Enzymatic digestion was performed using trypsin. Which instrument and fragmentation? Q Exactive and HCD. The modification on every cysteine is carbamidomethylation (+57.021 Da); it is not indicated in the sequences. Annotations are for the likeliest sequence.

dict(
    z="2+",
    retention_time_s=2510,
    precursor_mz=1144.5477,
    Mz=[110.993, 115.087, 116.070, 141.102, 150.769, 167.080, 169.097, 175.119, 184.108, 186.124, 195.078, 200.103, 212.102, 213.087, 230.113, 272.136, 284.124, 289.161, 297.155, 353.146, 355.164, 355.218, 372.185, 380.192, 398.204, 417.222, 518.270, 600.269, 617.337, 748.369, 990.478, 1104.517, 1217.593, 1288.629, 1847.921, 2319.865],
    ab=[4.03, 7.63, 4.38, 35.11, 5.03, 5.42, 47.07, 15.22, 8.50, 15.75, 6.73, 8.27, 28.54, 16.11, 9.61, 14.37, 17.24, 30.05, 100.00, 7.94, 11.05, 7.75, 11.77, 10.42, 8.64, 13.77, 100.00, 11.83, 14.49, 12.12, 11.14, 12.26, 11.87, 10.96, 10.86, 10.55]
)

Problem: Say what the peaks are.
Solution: 175.119 = y1 +R, 289.161 = y2 +N, 417.222 = y3 +Q, 518.270 = y4 +T, 617.337 = y5 +V, 748.369 = y6 +M, 990.478 = y8 +NQ, 1104.517 = y9 +N, 1217.593 = y10 +L, 1288.629 = y11 +A, 284.124 = b3 +ADP, 355.164 = b4 +A, 272.136 = y2-NH3, 141.102 = internal PA-CO, 169.097 = internal PA, 200.103 = internal AQ, 212.102 = internal QT-H2O, 213.087 = internal DP, 230.113 = internal QT, 297.155 = internal PAQ, 398.204 = internal PAQT

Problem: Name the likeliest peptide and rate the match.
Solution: ADPAQTSDTLALNNQMVTQNR
ID confidence: 0.98
Could also be: none in contention

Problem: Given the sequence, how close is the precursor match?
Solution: Calculated m/z 1144.5504 implies an error of -2.4 ppm.